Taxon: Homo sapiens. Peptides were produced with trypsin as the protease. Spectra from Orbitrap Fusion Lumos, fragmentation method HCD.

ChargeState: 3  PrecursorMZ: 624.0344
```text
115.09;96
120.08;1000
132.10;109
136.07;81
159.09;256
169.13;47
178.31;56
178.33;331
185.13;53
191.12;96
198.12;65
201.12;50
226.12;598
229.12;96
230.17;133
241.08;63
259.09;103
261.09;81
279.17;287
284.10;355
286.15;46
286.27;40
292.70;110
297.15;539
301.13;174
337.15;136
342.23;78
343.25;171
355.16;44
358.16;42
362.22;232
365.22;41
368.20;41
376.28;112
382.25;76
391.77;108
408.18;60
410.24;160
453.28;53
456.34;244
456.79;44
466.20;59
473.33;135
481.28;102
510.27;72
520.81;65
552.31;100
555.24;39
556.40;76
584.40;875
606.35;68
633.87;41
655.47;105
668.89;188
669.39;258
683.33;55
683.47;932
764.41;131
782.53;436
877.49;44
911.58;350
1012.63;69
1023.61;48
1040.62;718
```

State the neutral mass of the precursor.
Taking the proton mass 1.00728 off the m/z and then multiplying by 3 gives 1869.081 Da.

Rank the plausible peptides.
(tmt)-LLQVVEEPQALAAFL, 99%

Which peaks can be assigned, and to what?
imm F = 120.08 | y1 = 132.10 | internal AL = 185.13 | internal PQ-CO = 198.12 | internal VE-CO = 201.12 | internal PQ = 226.12 | internal VE = 229.12 | cleaved tag = 230.17 | internal EE-H2O = 241.08 | internal EE = 259.09 | y2 = 279.17 | internal PQA = 297.15 | internal EPQ-H2O = 337.15 | b1 = 343.25 | internal EPQ = 355.16 | internal VEE = 358.16 | internal PQAL = 410.24 | b2 = 456.34 | internal PQALA = 481.28 | internal PQALAA = 552.31 | a3 = 556.40 | b3 = 584.40 | a4 = 655.47 | b4 = 683.47 | b5 = 782.53 | b6 = 911.58 | a7 = 1012.63 | b7 = 1040.62

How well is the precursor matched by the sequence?
Calculation gives m/z 624.0344, hence an error of 0.0 ppm.

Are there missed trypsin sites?
Missed cleavages: none.